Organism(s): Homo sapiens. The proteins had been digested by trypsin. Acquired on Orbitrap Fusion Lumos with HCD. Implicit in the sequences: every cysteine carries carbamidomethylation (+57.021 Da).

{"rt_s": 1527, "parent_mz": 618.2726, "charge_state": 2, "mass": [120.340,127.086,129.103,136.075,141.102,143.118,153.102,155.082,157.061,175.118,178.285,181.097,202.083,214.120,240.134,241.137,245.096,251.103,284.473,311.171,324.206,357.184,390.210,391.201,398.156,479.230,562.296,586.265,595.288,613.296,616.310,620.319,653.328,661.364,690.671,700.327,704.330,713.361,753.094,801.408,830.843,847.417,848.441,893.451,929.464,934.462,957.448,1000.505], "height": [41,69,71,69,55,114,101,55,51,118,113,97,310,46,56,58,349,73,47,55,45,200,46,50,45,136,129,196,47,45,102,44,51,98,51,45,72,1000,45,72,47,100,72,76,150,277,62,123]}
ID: YDPM[+15.9949]PPESQR
Conf.: 0.99
PTMs: oxidation on M4; Elemental formula: C52H78N14O19S; Monoisotopic mass: 1234.5288 Da; Mass error: +1.5 ppm; Intensity explained: 35%; Cleavages seen: 5 of 9; Source protein: 1-phosphatidylinositol 4,5-bisphosphate phosphodiesterase gamma-2 (PLCG2, P16885); Protein positions: 1048-1057; Precursor neutral mass: 1234.531 Da; Stretches of unproven order: Y1-D2, P3-M4, P6-E7, S8-Q9
Assigned peaks:
imm(Y): 136.075
y_1: 175.118
a_2: 251.103
y_6++: 357.184
y_3: 390.210
y_8++: 479.230
y_5: 616.310
y_6: 713.361
y_8-CH4SO: 893.451
y_8: 957.448